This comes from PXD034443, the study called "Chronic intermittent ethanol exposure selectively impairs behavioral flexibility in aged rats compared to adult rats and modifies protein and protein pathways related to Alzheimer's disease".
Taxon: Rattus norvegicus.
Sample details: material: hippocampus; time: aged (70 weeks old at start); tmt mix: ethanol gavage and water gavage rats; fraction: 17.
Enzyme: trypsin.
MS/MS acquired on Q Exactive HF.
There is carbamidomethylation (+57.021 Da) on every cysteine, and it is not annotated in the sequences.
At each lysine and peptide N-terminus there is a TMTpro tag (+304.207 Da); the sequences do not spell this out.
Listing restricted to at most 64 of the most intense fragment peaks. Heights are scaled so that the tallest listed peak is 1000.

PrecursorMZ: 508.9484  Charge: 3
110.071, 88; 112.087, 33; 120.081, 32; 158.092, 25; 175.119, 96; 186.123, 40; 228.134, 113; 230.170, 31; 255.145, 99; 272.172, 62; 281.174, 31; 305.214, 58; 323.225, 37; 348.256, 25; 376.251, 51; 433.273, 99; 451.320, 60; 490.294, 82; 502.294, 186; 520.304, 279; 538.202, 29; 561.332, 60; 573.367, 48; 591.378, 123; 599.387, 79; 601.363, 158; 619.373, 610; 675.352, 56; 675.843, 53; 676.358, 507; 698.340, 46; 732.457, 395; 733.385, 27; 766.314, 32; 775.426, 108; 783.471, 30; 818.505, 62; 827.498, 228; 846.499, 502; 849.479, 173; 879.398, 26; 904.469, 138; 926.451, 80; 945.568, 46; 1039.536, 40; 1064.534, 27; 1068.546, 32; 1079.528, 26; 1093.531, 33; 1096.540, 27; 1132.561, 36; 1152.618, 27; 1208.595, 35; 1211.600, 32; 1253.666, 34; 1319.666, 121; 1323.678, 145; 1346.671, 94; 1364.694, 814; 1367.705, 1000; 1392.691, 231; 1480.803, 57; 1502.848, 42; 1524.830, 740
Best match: ANADVEIITPR with a sodium ion in place of a proton (+21.982 Da) (unlocalised)
Chance of being right: 90%
Close rivals: nothing close
From protein: Phospholipid phosphatase-related protein type 4 (Plppr4, Q7TMB7)
Organism: Rattus norvegicus
Matched peaks:
imm. R-NH3	112.087
y1-NH3	158.092
y1	175.119
y2-NH3	255.145
y2	272.172
intact tag	305.214
a1	348.256
b1	376.251
b2	490.294
b3	561.332
y5	599.387
b4	676.358
y6-NH3	733.385
b5	775.426
y7	849.479
b6	926.451
b7	1039.536
y10-NH3	1132.561
b8	1152.618
b9	1253.666
precursor	1524.830